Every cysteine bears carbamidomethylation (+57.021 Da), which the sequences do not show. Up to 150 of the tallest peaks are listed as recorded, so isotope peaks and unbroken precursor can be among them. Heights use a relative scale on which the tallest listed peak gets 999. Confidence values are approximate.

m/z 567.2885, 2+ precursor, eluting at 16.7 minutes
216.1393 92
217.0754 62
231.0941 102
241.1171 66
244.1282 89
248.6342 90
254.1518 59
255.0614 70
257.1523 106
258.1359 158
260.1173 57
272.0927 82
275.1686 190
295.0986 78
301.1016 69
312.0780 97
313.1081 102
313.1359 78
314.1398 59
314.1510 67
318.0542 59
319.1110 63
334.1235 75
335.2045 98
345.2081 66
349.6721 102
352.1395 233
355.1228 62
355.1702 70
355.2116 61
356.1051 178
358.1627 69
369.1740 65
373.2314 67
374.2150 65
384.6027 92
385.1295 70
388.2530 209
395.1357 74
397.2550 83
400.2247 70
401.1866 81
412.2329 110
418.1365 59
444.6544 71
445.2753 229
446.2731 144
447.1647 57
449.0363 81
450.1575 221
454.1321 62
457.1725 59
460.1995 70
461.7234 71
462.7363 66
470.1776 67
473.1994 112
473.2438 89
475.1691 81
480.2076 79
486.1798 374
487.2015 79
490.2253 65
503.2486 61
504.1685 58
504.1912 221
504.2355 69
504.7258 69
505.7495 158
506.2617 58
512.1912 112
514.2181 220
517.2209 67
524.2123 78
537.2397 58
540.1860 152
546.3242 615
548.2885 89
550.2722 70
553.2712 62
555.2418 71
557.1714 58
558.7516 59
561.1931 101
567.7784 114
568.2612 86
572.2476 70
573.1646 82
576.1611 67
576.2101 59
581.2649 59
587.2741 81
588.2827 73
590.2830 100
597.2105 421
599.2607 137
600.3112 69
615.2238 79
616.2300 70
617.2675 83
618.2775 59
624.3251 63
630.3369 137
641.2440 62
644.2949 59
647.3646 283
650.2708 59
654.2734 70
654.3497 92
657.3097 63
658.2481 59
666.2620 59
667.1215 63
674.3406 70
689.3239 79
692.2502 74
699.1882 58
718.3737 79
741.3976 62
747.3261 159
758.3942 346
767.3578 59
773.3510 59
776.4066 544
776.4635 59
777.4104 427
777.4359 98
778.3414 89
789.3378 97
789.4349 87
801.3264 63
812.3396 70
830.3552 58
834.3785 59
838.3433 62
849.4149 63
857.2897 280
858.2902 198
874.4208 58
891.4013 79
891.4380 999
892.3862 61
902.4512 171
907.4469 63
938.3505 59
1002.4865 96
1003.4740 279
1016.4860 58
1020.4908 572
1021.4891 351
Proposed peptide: IEDETTGLQK
Est. probability: 99%
Monoisotopic mass: 1132.5612 Da; Matched intensity: 31%; Backbone bonds with an ion: 8 of 9; Observed mass: 1132.562 Da; Residues whose order the peaks leave open: Q9-K10
Peak identities:
891.4380 y8
546.3242 y5
1020.4908 y9
776.4066 y7
777.4104 y7 13C
1021.4891 y9 13C
758.3942 y7-H2O
647.3646 y6
1003.4740 y9-NH3
445.2753 y4
388.2530 y3
275.1686 y2
630.3369 y6-NH3
1002.4865 y9-H2O
487.2015 b4
358.1627 b3
874.4208 y8-NH3

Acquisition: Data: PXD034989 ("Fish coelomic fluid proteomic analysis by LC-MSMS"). The digest was prepared with trypsin. Measured on timsTOF Pro.